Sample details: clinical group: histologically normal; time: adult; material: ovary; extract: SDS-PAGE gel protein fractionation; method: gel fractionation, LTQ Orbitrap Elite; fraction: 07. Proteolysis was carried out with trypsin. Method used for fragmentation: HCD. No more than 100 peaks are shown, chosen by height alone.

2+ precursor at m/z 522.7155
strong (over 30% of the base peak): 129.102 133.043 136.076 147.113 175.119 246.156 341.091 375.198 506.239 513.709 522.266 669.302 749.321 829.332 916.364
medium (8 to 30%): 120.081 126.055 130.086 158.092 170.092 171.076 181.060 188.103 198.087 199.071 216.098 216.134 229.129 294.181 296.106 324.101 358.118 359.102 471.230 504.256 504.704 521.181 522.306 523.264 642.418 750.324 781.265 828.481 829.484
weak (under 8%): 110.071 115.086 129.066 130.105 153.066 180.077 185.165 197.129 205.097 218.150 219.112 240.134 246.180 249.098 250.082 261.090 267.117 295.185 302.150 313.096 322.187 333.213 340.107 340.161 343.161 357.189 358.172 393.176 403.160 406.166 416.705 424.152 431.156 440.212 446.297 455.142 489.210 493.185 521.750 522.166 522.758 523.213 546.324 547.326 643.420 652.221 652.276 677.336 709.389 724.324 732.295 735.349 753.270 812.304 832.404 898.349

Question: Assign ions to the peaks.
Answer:
- 175.119: y1 +R
- 246.156: y2 +A
- 375.198: y3 +E
- 506.239: y4 +M
- 669.302: y5 +Y
- 829.332: y6 +C(+57.02)
- 916.364: y7 +S
- 216.098: b2 +QS
- 158.092: y1-NH3
- 229.129: y2-NH3
- 357.189: y3-H2O
- 358.172: y3-NH3
- 489.210: y4-NH3
- 652.276: y5-NH3
- 812.304: y6-NH3
- 406.166: y6-H2O++
- 898.349: y7-H2O
- 198.087: b2-H2O
- 199.071: b2-NH3
- 358.118: b3-H2O
- 359.102: b3-NH3
- 652.221: b5-H2O
- 781.265: b6-H2O
- 188.103: a2
- 513.709: parent-H2O++
- 261.090: internal ME
- 296.106: internal C(+57.02)Y-CO
- 324.101: internal C(+57.02)Y
- 424.152: internal YME
- 455.142: internal C(+57.02)YM
- 133.043: imm(C(cam))
- 136.076: imm(Y)

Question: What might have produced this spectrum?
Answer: {"QSC(+57.02)YMEAR": "high"}

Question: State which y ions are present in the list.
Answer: y1, y2, y3, y4, y5, y6 and y7.

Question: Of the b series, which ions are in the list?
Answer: b2.

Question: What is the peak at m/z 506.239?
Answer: The peak at m/z 506.239 belongs to y4, i.e. the last 4 residues (MEAR), charge 1+.